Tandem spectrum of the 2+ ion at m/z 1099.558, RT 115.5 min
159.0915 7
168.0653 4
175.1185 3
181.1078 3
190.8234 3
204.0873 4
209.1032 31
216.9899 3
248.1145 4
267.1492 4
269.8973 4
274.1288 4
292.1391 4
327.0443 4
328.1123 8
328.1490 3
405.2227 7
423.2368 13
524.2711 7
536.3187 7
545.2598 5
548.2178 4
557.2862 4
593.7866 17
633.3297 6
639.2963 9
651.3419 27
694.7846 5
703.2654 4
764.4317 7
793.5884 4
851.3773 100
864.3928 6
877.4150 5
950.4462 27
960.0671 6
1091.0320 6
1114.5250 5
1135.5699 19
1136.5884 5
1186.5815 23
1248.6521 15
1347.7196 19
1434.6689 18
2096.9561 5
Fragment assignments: 181.1078 is a2, 209.1032 is b2, 292.1391 is b3-H2O, 328.1123 is int(PDD), 405.2227 is b4-H2O, 423.2368 is b4, 524.2711 is y4, 536.3187 is b5, 633.3297 is b6-H2O, 639.2963 is y5, 651.3419 is b6, 764.4317 is b7, 851.3773 is y7, 950.4462 is y8, 1091.0320 is p-NH3^2, 1135.5699 is b11, 1248.6521 is b12, 1347.7196 is b13, 1434.6689 is y13
Likeliest peptide: HATIIDIGENAIVPDDFTEK
How sure: 99%
Competing matches: none close
Matched intensity: 70% | Bonds covered: 10 of 19 | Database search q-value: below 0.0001 | Protein match: SLC25A23S (MEDL_18831, A0A8S3RCR9) | Position in protein: 165-184 | Organism: Mytilus edulis | Precursor neutral mass: 2197.101 Da

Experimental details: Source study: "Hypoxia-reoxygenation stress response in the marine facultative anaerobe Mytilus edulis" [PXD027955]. Origin (species): Mytilus edulis. Recorded for this sample: material: digestive gland mitochondria; extract: phosphoprotein enrichment; treatment: hypoxia-reoxygenation (10 min anoxia, 15 min reoxygenation). The protein sample was treated with trypsin for digestion. Tandem mass spectra were obtained on Q Exactive.